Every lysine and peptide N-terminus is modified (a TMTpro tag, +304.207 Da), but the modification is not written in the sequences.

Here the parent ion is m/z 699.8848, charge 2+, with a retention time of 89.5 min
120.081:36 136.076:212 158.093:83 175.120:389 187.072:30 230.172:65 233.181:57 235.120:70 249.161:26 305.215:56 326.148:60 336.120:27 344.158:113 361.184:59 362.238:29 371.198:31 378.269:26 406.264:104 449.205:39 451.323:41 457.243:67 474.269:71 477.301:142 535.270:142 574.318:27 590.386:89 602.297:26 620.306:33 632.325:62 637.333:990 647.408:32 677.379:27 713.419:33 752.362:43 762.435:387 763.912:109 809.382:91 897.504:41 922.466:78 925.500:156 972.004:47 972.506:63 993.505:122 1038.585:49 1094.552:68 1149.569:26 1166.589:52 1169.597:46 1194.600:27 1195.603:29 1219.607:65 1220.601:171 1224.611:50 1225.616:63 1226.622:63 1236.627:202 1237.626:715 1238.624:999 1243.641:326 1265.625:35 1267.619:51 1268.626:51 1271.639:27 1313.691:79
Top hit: TAIGDYLGER
Match confidence: secure, 99%
Modifications: only the fixed ones
Calculated mass: 1397.7475 Da
Precursor mass error: +5.4 ppm
Neutral mass: 1397.755 Da
Stretches of unproven order: G8-E9
Assignments: 637.333 y5, 175.120 y1, 762.435 b5, 136.076 immonium Y, 925.500 b6, 477.301 b2, 993.505 y9, 344.158 y3-NH3, 406.264 b1, 809.382 y7, 590.386 b3, 158.093 y1-NH3, 922.466 y8, 474.269 y4, 457.243 y4-NH3, 361.184 y3, 305.215 cleaved tag, 1038.585 b7, 752.362 y6, 897.504 a6, 449.205 int(IGDY), 620.306 y5-NH3, 647.408 b4, 187.072 int(GE), 336.120 int(GDY), 378.269 a1

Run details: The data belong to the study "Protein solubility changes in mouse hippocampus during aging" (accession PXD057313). The sample originates from Mus musculus. Experimental condition: run type: fraction series; material: hippocampus; fraction: 40. Digestion of the proteins employed trypsin. The spectra come from Orbitrap Exploris 480, and fragmentation was by HCD.